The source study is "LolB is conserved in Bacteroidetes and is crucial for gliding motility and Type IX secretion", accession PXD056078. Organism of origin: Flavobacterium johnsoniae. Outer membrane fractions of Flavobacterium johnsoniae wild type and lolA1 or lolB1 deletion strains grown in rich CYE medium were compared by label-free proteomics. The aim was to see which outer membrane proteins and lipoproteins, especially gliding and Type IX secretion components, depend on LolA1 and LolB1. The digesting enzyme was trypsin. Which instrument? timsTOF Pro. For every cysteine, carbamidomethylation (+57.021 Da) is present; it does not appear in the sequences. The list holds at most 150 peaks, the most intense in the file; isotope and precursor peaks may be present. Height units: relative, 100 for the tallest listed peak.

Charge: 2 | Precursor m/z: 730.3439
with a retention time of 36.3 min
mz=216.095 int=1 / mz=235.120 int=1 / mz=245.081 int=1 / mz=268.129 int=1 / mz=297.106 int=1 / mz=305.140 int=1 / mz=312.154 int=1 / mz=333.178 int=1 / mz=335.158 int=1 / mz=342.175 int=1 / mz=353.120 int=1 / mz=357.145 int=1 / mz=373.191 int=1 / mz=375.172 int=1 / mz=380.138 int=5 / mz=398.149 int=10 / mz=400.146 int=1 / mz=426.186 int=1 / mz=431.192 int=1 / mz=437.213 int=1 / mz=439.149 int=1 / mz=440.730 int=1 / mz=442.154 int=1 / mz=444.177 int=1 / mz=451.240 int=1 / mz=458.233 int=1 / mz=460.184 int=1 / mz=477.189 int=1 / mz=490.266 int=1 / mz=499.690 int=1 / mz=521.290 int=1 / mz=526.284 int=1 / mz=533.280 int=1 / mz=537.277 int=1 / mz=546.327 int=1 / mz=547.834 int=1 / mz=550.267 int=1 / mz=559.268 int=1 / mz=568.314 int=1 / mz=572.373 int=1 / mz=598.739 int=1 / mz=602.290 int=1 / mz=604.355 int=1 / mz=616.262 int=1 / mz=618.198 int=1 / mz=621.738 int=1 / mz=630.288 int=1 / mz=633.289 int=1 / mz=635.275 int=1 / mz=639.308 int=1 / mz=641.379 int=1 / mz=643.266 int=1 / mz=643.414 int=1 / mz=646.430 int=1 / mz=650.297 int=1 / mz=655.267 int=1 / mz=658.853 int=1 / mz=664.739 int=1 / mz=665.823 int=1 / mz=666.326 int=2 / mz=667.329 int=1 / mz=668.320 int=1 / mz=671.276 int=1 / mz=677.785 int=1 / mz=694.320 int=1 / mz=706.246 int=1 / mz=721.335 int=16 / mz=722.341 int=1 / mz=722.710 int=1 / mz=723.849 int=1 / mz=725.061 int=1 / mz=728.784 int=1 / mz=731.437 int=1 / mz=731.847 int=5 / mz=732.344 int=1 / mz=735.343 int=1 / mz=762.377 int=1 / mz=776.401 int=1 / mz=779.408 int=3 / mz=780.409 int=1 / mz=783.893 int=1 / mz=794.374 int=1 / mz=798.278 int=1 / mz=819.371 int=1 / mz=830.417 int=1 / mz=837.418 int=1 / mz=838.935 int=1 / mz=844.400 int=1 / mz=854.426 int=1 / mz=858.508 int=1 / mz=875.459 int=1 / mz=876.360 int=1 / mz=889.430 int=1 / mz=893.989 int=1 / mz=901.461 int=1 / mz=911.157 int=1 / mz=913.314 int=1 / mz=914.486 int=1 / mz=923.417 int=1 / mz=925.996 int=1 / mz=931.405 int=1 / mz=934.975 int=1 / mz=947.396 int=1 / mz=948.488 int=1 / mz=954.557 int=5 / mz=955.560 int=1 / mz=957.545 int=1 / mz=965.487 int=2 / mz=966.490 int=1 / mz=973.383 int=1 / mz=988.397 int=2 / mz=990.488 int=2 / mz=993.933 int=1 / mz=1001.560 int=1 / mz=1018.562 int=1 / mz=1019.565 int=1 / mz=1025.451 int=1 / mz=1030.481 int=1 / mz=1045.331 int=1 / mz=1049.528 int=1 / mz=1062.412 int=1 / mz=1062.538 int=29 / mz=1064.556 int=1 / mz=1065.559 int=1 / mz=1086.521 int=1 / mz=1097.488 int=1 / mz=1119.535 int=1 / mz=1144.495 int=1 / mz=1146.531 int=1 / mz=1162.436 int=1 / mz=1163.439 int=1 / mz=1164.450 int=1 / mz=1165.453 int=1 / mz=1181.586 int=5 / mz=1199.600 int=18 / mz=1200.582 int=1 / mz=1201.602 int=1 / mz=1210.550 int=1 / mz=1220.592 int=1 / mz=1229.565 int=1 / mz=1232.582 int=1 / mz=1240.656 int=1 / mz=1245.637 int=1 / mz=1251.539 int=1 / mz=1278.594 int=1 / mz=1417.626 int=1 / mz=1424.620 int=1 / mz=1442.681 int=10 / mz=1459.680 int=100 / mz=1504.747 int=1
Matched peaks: 537.277 y4 | 666.326 y5 +E | 779.408 y6 +L | 965.487 y7 +W | 1062.538 y8 +P | 1199.600 y9 +H | 665.823 y10++ +M | 398.149 b3 +EMH | 794.374 b6 +PWL | 923.417 b7 +E | 762.377 y6-NH3 | 1181.586 y9-H2O | 380.138 b3-H2O | 477.189 b4-H2O | 721.335 prec-H2O++ | 1459.680 prec | 235.120 int. HP | 667.329 y5 isotope | 780.409 y6 isotope | 966.490 y7 isotope
Peptide call: EMHPWLETFNR
Estimated confidence: 0.99
Elemental formula: C66H94N18O18S
Calculated mass: 1458.6714 Da
Precursor mass error: +1.3 ppm